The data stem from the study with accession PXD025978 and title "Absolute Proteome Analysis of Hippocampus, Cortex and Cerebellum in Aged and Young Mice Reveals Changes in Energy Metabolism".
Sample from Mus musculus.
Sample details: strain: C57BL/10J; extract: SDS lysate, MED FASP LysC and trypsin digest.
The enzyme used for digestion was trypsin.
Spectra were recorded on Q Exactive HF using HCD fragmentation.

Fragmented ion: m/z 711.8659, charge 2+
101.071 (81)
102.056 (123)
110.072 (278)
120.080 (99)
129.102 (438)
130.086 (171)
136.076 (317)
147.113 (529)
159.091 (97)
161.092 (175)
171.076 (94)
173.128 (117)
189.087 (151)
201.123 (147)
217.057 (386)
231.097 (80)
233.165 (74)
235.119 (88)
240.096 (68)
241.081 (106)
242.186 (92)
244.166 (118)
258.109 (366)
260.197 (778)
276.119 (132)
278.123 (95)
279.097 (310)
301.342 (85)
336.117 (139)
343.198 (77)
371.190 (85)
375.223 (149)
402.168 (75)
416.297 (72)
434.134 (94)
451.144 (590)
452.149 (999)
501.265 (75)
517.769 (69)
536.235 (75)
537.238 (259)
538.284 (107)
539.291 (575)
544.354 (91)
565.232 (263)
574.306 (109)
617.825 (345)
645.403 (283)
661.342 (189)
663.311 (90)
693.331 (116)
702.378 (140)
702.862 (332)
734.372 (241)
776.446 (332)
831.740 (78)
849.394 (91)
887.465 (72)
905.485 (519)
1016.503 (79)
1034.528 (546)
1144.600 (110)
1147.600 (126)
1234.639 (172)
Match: TSSLEEMTQRLK [99%]
Modified residues: none | Chemical formula: C58H103N17O22S | Calculated monoisotopic mass: 1421.7184 Da | Precursor error: -0.8 ppm | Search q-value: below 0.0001 | Taxon: Mus musculus | Residues the ladder does not order: none
Peak identities:
147.11 → y1
260.20 → y2
416.30 → y3
544.35 → y4
645.40 → y5
776.45 → y6
905.49 → y7
1034.53 → y8
517.77 → y8++
1147.60 → y9
574.31 → y9++
1234.64 → y10
617.83 → y10++
661.34 → y11++
189.09 → b2
276.12 → b3
129.10 → y1-H2O
130.09 → y1-NH3
242.19 → y2-H2O
887.47 → y7-H2O
171.08 → b2-H2O
258.11 → b3-H2O
371.19 → b4-H2O
161.09 → a2
702.86 → parent-H2O++
173.13 → int(SL-CO)
201.12 → int(SL)
101.07 → Q immonium
102.06 → E immonium